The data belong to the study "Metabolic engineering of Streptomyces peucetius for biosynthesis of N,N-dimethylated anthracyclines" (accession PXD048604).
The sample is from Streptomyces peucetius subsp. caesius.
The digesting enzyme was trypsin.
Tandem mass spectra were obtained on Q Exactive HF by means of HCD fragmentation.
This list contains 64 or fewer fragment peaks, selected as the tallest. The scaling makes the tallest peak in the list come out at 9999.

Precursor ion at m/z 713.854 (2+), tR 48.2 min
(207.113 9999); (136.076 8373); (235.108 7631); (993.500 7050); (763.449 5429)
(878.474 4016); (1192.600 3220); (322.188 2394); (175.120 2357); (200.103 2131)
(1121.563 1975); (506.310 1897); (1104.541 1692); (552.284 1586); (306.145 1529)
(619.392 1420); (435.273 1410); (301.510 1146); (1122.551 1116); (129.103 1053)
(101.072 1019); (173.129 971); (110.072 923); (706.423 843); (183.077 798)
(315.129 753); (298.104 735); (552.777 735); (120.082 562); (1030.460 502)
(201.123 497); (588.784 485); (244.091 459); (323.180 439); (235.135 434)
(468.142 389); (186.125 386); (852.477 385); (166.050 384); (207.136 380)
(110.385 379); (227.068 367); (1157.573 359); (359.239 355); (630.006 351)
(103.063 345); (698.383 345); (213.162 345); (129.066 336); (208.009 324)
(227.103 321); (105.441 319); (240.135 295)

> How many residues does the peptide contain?
Peptide length = 13 residues.

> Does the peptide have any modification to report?
No modification to report.

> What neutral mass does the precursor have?
Multiplying (m/z − 1.00728) by 2 gives a neutral mass of 1425.693 Da.

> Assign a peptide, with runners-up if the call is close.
{"AYAQDDGSLAIFR": 0.99}

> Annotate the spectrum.
* 207.113 = a2
* 136.076 = immonium Y
* 235.108 = b2
* 993.500 = y9
* 763.449 = y7
* 878.474 = y8
* 1192.600 = y11
* 322.188 = y2
* 175.120 = y1
* 200.103 = int AQ
* 1121.563 = y10
* 506.310 = y4
* 1104.541 = y10-NH3
* 552.284 = y10-H2O 2+
* 306.145 = b3
* 619.392 = y5
* 435.273 = y3
* 101.072 = immonium Q
* 173.129 = int SL-CO
* 706.423 = y6
* 315.129 = int AQD
* 552.777 = y10-NH3 2+
* 120.082 = immonium F
* 201.123 = int SL
* 244.091 = int QD

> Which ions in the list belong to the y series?
y1, y2, y3, y4, y5, y6, y7, y8, y9, y10 and y11.

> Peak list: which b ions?
b2 and b3.